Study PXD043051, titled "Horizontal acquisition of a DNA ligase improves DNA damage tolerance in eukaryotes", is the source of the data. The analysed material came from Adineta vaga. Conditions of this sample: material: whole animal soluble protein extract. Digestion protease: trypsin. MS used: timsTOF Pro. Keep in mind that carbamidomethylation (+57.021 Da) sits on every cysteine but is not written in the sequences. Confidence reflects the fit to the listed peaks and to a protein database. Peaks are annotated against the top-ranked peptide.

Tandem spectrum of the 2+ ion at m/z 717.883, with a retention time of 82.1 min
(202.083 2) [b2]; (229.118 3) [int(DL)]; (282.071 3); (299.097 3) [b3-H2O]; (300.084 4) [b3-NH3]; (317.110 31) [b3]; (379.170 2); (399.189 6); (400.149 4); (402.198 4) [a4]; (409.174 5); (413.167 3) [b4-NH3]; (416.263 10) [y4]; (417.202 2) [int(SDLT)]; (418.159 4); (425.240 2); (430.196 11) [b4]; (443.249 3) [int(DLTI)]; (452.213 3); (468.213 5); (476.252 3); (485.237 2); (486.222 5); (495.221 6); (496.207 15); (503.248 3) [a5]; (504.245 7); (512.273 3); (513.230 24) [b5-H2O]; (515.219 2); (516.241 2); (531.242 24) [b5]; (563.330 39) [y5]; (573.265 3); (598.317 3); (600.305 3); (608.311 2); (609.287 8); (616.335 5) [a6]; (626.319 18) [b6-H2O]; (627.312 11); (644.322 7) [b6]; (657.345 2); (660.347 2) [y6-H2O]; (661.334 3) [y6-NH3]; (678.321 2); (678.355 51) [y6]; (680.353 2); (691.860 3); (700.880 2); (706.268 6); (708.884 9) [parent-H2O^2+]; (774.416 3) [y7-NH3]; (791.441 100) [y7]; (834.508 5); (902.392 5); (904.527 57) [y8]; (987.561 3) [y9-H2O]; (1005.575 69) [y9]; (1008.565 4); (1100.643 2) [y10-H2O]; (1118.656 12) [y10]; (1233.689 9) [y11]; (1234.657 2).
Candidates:
1. NSDLTILDFGLAR - 0.99
Calculated mass: 1433.7514 Da | Bonds covered: 8 of 12 | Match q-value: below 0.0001 | Precursor neutral mass: 1433.751 Da | Order taken from the database: N1-S2, G10-R13